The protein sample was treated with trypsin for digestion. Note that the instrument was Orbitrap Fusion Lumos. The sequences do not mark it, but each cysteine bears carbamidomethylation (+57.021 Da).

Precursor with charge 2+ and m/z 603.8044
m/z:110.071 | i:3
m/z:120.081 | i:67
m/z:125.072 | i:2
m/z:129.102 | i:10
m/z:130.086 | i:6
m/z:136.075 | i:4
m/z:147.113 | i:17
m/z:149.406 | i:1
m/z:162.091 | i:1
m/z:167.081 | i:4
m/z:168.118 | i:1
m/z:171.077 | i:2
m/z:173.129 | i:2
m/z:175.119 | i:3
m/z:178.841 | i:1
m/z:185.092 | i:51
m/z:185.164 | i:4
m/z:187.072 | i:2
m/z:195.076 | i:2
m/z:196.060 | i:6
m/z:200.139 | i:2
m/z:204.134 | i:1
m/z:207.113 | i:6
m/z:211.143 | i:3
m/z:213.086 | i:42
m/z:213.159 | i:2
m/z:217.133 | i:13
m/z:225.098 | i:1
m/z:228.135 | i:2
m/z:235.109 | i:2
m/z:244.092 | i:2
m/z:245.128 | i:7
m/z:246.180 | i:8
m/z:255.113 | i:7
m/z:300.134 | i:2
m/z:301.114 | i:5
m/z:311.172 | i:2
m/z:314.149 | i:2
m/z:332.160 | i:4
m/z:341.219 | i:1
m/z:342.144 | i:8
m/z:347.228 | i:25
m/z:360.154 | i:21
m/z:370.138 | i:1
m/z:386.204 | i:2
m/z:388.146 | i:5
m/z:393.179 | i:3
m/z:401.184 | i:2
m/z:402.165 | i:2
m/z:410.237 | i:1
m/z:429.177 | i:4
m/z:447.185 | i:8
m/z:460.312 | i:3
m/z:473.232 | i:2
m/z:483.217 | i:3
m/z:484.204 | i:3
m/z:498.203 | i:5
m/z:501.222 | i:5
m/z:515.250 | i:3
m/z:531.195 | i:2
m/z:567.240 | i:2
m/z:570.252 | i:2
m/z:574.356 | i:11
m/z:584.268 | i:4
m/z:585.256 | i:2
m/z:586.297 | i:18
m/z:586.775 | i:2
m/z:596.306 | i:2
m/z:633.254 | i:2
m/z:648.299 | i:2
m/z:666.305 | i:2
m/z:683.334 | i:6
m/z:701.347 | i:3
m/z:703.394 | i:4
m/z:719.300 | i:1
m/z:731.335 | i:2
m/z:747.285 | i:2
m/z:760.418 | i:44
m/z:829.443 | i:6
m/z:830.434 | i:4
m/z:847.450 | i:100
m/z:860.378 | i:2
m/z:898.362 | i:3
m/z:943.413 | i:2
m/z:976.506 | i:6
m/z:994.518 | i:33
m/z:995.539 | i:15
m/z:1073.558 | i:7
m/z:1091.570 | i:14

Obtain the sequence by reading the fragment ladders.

The precursor m/z of 603.8044 at charge 2+ translates to a neutral mass of 1205.594 Da.

y series, C-terminal residue first, counted from water plus a proton (19.018):
y1 147.113: +128.095 = K
y2 246.180: +99.067 = V
y3 347.228: +101.048 = T
y4 460.312: +113.084 = L/I
y5 574.356: +114.044 = N
y6 703.394: +129.038 = E
y7 760.418: +57.024 = G
y8 847.450: +87.032 = S
y9 994.518: +147.068 = F
y10 1091.570: +97.052 = P
Last y -> MH+ (whole peptide): 115.03 = D

We read the b series from the N-terminus, starting from a proton (1.007):
b2 213.086: +212.079 = a gap, perhaps D + P
b3 360.154: +147.068 = F
b4 447.185: +87.031 = S
b 633.254: +186.069 = a gap, perhaps W, or A + D, or E + G
b 860.378: +227.124 = a gap, perhaps A + R, or L/I + N, or Q + V
Remaining mass between the last b ion and MH+ - H2O: 328.21 = a stretch that the mass alone does not identify

With a calculated mass of 1205.593 Da, DPFSGENITVK is the matched peptide. The masses do not tell L from I, so that choice is not read from the ladders.

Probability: 99%
Ions assigned: 147.113 [y1]; 246.180 [y2]; 347.228 [y3]; 460.312 [y4]; 574.356 [y5]; 703.394 [y6]; 760.418 [y7]; 847.450 [y8]; 994.518 [y9]; 1091.570 [y10]; 213.086 [b2]; 360.154 [b3]; 447.185 [b4]; 633.254 [b6]; 860.378 [b8]; 129.102 [y1-H2O]; 130.086 [y1-NH3]; 829.443 [y8-H2O]; 976.506 [y9-H2O]; 1073.558 [y10-H2O]; 195.076 [b2-H2O]; 342.144 [b3-H2O]; 429.177 [b4-H2O]; 943.413 [b9-H2O]; 185.092 [a2]; 332.160 [a3]; 187.072 [int. GE]; 200.139 [int. NI-CO]; 207.113 [int. FS-CO]; 217.133 [int. PF-CO]; 228.135 [int. NI]; 235.109 [int. FS]; 244.092 [int. EN]; 245.128 [int. PF]; 301.114 [int. GEN]; 388.146 [int. SGEN]; 120.081 [imm. F]